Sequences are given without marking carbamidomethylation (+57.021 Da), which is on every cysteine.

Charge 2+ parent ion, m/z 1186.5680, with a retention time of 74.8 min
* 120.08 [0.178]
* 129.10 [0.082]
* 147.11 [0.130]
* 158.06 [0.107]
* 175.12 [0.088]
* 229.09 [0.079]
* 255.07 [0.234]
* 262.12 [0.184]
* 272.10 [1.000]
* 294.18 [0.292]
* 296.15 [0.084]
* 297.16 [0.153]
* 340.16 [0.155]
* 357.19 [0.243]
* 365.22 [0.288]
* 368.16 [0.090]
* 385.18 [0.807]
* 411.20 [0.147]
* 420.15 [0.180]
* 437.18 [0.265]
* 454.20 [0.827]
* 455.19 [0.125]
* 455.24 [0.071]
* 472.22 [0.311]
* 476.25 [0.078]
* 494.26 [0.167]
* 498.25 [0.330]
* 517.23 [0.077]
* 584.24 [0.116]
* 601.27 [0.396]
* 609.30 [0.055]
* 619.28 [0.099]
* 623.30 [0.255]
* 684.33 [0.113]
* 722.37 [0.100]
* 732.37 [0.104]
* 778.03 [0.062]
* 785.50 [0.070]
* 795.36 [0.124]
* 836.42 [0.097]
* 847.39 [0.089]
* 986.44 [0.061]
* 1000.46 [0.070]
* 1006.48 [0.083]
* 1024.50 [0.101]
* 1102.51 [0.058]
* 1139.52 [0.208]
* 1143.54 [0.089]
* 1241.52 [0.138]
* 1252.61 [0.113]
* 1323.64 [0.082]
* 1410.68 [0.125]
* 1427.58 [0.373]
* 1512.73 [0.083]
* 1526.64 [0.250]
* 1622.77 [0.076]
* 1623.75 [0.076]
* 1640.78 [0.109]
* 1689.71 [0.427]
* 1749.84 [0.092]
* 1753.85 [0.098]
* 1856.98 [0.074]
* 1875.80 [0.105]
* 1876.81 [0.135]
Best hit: [Carbamyl]-NNLSFIETSALDSTNVEEAFK
Match confidence: secure, 99%
Molecular formula: C102H158N26O39; Calculated monoisotopic mass: 2371.1179 Da; Precursor mass error: +1.5 ppm; Intensity explained: 62%; Bond coverage: 18 of 20; Protein match: Ras-related protein Rab-11B (RAB11B, Q15907); Protein positions: 146-166; Species: Homo sapiens; Neutral mass: 2371.121 Da
What each peak is:
147.11 → y1+ +K
294.18 → y2+ +F
365.22 → y3+ +A
494.26 → y4+ +E
623.30 → y5+ +E
722.37 → y6+ +V
836.42 → y7+ +N
1024.50 → y9+ +ST
1139.52 → y10+ +D
1252.61 → y11+ +L
1323.64 → y12+ +A
1410.68 → y13+ +S
1640.78 → y15+ +ET
1753.85 → y16+ +I
158.06 → b1+ +[Carbamyl]-N
272.10 → b2+ +N
385.18 → b3+ +L
472.22 → b4+ +S
619.28 → b5+ +F
732.37 → b6+ +I
1749.84 → b16+
129.10 → y1-H2O+
476.25 → y4-H2O+
1006.48 → y9-H2O+
1623.75 → y15-NH3+
255.07 → b2-NH3+
368.16 → b3-NH3+
454.20 → b4-H2O+
455.19 → b4-NH3+
601.27 → b5-H2O+
357.19 → a3+
120.08 → immonium F

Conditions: The sample originates from Homo sapiens. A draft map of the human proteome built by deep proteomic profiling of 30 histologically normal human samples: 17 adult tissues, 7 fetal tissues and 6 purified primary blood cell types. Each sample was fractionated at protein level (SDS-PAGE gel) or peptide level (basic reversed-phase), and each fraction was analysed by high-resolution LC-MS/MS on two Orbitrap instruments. Peptides were produced with trypsin as the protease. Ion dissociation was performed by HCD.